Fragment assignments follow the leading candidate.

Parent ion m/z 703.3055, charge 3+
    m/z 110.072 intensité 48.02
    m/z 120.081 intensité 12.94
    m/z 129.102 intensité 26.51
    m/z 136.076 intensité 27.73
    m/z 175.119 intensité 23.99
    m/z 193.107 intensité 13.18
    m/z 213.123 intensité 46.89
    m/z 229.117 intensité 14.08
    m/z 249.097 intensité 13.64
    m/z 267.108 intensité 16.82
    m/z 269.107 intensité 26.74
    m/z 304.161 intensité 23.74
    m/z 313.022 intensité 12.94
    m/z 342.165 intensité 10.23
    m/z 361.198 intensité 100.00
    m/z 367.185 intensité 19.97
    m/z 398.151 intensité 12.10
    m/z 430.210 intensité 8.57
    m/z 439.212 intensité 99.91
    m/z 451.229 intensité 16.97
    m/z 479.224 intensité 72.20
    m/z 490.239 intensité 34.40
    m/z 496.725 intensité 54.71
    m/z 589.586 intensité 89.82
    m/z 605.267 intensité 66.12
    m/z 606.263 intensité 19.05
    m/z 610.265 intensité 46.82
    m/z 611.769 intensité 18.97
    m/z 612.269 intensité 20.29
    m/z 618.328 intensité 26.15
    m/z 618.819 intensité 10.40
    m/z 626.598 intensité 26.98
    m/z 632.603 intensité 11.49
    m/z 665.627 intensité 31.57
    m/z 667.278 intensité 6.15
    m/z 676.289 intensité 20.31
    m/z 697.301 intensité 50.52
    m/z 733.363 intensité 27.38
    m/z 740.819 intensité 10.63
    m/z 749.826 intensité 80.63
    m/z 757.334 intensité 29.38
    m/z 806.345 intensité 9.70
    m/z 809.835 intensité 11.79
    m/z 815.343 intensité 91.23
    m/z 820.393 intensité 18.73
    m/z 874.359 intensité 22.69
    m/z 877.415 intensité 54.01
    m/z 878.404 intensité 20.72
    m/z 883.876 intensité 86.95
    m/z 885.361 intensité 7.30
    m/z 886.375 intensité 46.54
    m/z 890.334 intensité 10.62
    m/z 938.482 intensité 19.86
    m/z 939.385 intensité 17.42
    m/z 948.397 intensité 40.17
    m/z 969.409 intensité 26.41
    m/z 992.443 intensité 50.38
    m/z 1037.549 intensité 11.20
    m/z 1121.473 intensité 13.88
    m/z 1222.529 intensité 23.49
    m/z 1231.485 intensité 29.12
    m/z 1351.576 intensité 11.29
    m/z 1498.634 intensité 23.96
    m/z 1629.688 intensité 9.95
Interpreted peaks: 175.119 y1, 361.198 y2, 490.239 y3, 605.267 y4, 733.363 y5, 367.185 y5 2+, 820.393 y6, 877.415 y7, 439.212 y7 2+, 992.443 y8, 496.725 y8 2+, 1222.529 y10, 611.769 y10 2+, 1351.576 y11, 676.289 y11 2+, 1498.634 y12, 749.826 y12 2+, 1629.688 y13, 815.343 y13 2+, 883.876 y14 2+, 589.586 y14 3+, 948.397 y15 2+, 632.603 y15 3+, 665.627 y16 3+, 213.123 b2, 342.165 b3, 479.224 b4, 610.265 b5, 757.334 b6, 886.375 b7, 1231.485 b10, 809.835 b14 2+, 874.359 b15 2+, 430.210 y7-H2O 2+, 740.819 y12-H2O 2+, 806.345 y13-H2O 2+, 939.385 y15-H2O 2+, 969.409 b8-H2O, 451.229 a4, 697.301 parent-H2O 3+, 229.117 VE internal, 249.097 EH-H2O internal, 267.108 EH internal, 269.107 HM internal, 398.151 EHM internal, 110.072 H immonium, 120.081 F immonium, 612.269 y10 2+ iso1
Likeliest peptide: [Acetyl]-AVEHMFETEDGSKDEWR
Assignment confidence: 0.99
Mods: acetylation on the N-terminus
Formula: C90H130N24O33S
Calculated monoisotopic mass: 2106.8953 Da
Mass error: -0.3 ppm
Intensity explained: 86%
Backbone bonds with an ion: 15 of 16
Precursor neutral mass: 2106.895 Da

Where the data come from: Sample: Homo sapiens. Proteins were digested with trypsin. Precursor fragmentation: HCD.